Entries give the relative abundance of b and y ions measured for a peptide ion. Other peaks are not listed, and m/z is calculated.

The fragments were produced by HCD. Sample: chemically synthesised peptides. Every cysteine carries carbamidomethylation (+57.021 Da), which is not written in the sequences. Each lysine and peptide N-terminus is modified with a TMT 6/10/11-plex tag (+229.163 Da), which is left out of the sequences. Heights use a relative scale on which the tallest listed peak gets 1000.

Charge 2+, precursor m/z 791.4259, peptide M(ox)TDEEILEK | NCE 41
376.276:1000 "y1"
618.402:640 "y3"
505.318:590 "y2"
1104.599:330 "y7"
731.486:250 "y4"
989.572:180 "y6"
860.529:130 "y5"
377.206:90 "b1"
1205.646:90 "y8"
851.365:70 "b5"
593.280:50 "b3"
722.323:30 "b4"
478.253:20 "b2"
964.449:20 "b6"

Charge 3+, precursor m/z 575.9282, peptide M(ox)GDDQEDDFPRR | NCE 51
175.119:1000 "y1"
288.174:810 "y4^2"
214.640:250 "y3^2"
428.273:130 "y3"
345.688:100 "y5^2"
575.341:80 "y4"
377.206:50 "b1"
403.201:40 "y6^2"
549.254:40 "b3"
434.227:30 "b2"
531.752:30 "y8^2"
664.281:30 "b4"
690.368:30 "y5"
331.220:20 "y2"
589.265:20 "y9^2"
166.114:10 "y2^2"
467.723:10 "y7^2"

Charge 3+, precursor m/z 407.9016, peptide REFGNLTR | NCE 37
417.227:1000 "b5^2"
175.119:610 "y1"
560.315:470 "y5"
276.167:320 "y2"
389.251:300 "y3"
503.294:270 "y4"
833.447:260 "b5"
707.383:240 "y6"
193.639:200 "b1^2"
836.426:190 "y7"
258.161:130 "b2^2"
360.206:120 "b4^2"
473.769:120 "b6^2"
524.293:120 "b7^2"
719.404:70 "b4"
331.695:30 "b3^2"
386.271:20 "b1"

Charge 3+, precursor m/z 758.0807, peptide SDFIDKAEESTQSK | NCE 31
733.417:1000 "y9^2"
807.409:590 "b5"
432.229:420 "b2"
921.006:380 "y12^2"
747.398:330 "b9^2"
682.877:310 "b8^2"
779.446:260 "y5"
790.914:250 "b10^2"
463.308:180 "y2"
908.489:180 "y6"
376.276:150 "y1"
618.355:150 "b7^2"
692.414:140 "y4"
582.837:130 "b6^2"
905.467:130 "b12^2"
591.366:120 "y3"
1037.531:120 "y7"
579.298:90 "b3"
841.438:90 "b11^2"
847.472:90 "y11^2"
1108.568:90 "y8"
317.202:80 "b1"
948.983:80 "b13^2"
978.520:80 "y13^2"
1364.746:10 "b8"
1493.789:10 "b9"
1580.821:10 "b10"